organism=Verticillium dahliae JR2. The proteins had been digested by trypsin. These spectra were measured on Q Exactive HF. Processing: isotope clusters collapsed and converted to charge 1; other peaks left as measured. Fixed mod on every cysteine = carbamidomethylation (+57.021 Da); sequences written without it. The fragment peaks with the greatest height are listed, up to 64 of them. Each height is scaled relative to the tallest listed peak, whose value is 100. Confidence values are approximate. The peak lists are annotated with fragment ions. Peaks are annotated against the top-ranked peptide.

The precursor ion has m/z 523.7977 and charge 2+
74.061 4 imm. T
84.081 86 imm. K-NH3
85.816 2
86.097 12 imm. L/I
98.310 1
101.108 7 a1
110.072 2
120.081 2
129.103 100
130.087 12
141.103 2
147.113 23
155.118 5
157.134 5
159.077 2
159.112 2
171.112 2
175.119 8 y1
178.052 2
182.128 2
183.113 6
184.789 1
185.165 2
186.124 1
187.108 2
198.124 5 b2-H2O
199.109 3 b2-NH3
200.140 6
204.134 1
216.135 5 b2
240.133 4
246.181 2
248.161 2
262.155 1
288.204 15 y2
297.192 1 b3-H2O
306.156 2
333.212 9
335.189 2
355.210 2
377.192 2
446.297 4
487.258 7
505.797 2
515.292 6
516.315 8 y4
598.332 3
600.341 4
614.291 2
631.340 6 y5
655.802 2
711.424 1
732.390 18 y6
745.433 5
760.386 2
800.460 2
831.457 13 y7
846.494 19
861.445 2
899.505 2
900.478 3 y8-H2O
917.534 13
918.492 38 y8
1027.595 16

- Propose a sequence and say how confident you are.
  KSVTDVEIR - 0.99